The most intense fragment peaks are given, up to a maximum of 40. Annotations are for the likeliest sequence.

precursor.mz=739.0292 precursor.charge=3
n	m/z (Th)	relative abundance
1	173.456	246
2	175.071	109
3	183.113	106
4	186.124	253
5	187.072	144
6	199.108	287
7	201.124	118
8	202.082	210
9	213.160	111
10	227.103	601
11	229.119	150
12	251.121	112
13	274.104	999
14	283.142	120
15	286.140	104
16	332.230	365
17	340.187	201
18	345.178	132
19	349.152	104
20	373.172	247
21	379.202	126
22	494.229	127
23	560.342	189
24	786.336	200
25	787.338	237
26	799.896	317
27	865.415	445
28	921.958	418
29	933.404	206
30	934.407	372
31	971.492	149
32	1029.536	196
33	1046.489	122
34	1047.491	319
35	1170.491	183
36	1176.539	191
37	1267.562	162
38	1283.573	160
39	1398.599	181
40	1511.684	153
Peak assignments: 274.104 -> b3 | 286.140 -> internal GEV | 332.230 -> y3 | 345.178 -> a4 | 373.172 -> b4 | 560.342 -> y5 | 799.896 -> y13²⁺ | 865.415 -> y14²⁺ | 921.958 -> y15²⁺ | 971.492 -> y16²⁺
Possible identities: {"SGEVLMFENTRFEDLDGKK": 0.90}
Error: +1.4 ppm | Share of listed intensity explained: 37% | Backbone bonds with an ion: 6 of 18 | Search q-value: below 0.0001 | Protein match: Phosphoglycerate kinase (pgk, Q8RFN7) | Protein positions: 108-126 | Protein's organism: Fusobacterium nucleatum | Precursor neutral mass: 2214.066 Da | Order not fixed by the main ion series: S1-E3, F7-D14, L15-D16, G17-K19

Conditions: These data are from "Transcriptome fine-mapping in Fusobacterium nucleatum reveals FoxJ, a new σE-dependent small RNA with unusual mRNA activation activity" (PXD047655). The sample was obtained from Fusobacterium nucleatum subsp. nucleatum ATCC 23726. Conditions of this sample: strain: ATCC 23726; material: cells; genome: NZ_CP028109.1. Peptides were generated by digestion with trypsin. For these measurements the instrument was Orbitrap Fusion and fragmentation was done by HCD.